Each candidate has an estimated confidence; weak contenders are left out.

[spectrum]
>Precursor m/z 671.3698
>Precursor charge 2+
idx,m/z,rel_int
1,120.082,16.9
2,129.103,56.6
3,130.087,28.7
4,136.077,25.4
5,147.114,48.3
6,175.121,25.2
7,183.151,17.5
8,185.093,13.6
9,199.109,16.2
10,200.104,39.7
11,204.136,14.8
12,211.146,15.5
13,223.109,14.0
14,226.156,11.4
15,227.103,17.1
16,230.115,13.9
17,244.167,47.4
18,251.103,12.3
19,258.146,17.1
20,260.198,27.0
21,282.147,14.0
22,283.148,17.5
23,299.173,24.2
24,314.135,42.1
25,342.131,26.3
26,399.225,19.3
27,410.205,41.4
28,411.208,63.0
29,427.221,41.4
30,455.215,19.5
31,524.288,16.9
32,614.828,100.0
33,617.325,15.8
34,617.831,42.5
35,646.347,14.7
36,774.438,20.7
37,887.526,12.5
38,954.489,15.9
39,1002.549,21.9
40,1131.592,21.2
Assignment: LPEDIKEEIQK (prob. 99%)
Mods: none | Molecular formula: C59H100N14O21 | Calculated mass: 1340.7187 Da | Precursor mass error: +4.7 ppm | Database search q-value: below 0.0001 | Residues the ladder does not order: I9-Q10
Assigned peaks: y1 (147.114), y5 (646.347), y6 (774.438), y7 (887.526), y8 (1002.549), y9 (1131.592), y10(2+) (614.828), b2 (211.146), b4 (455.215), b8 (954.489), y1-18 (129.103), y1-17 (130.087), y2-17 (258.146), a2 (183.151), a4 (427.221), internal-PED (342.131)

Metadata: Sample from Arabidopsis thaliana. Experimental condition: strain: Col-0; genotype: wild type; material: seedlings (cotyledons); treatment: none (no lincomycin); time: 6 days after sowing; extract: soluble protein fraction. Enzymatic digestion was performed using trypsin. Spectrometer: Q Exactive.